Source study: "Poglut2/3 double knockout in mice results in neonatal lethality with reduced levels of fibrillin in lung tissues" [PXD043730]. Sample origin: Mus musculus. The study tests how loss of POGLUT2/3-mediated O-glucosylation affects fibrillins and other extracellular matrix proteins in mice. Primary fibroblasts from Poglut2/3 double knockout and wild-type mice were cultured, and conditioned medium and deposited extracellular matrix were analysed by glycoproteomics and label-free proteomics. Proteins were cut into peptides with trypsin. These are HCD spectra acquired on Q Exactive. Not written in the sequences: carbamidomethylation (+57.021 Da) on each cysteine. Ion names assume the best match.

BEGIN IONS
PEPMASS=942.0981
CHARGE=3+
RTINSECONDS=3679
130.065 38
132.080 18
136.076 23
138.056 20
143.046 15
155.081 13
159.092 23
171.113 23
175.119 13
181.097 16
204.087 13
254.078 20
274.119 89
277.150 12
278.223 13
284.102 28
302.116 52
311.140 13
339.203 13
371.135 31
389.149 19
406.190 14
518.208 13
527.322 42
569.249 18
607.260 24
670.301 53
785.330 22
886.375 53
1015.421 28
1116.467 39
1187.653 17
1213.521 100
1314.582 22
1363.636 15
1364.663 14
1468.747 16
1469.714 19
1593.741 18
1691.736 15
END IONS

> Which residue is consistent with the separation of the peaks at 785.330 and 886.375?
Measured gap 101.045 versus residue mass 101.048: a match to threonine (T).

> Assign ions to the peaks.
175.119 → y_1
406.190 → y_3
569.249 → y_4
670.301 → y_5
785.330 → y_6
886.375 → y_7
1015.421 → y_8
1116.467 → y_9
1213.521 → y_10
607.260 → y_10^2
1314.582 → y_11
1691.736 → y_14
302.116 → b_2
389.149 → b_3
1363.636 → b_11
284.102 → b_2-18
371.135 → b_3-18
518.208 → b_4-18
1593.741 → b_13-18
274.119 → a_2
311.140 → FY internal
136.076 → Imm-Y
159.092 → Imm-W

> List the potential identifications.
DWSFYILAHTEFTPTETDTYACR (confident)

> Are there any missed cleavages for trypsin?
Zero.

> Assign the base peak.
m/z 1213.521 represents y_10, namely the last 10 residues (PTETDTYACR), charge 1+.

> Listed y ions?
y1, y3, y4, y5, y6, y7, y8, y9, y10, y11 and y14.